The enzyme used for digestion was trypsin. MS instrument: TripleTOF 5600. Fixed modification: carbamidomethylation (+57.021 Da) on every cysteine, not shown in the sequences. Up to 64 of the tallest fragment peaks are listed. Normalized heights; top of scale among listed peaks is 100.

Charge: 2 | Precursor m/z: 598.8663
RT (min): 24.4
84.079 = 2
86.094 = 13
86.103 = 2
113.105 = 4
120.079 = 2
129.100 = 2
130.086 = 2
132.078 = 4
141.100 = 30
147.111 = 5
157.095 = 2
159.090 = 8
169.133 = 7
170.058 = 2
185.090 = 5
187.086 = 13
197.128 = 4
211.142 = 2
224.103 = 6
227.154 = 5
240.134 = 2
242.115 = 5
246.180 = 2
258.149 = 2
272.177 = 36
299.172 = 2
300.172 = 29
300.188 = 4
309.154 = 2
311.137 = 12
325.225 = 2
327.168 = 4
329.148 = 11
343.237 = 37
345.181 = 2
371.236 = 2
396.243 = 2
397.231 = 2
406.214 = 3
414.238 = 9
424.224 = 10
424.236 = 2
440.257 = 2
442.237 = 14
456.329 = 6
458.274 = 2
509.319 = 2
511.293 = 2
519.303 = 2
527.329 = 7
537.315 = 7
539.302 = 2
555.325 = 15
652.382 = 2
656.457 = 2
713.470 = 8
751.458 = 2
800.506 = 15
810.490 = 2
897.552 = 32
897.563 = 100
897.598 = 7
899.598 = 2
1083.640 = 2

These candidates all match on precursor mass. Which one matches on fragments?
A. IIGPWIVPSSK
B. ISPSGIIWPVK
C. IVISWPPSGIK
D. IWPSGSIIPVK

Select D (IWPSGSIIPVK).

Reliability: almost certain, 99%
Assignments: Imm-L/I = 86.094, y1-NH3 = 130.086, y1 = 147.111, Imm-W = 159.090, int. PSG-H2O = 224.103, int. GSI-H2O = 240.134, int. PSG = 242.115, y2 = 246.180, int. GSI = 258.149, a2 = 272.177, b2 = 300.172, y3-H2O = 325.225, int. PSGS = 329.148, y3 = 343.237, int. SGSI = 345.181, int. GSII = 371.236, b3 = 397.231, int. PSGSI = 442.237, y4 = 456.329, int. PSGSII = 555.325, y6 = 656.457, y7 = 713.470, y8 = 800.506, y9 = 897.552, y10 = 1083.640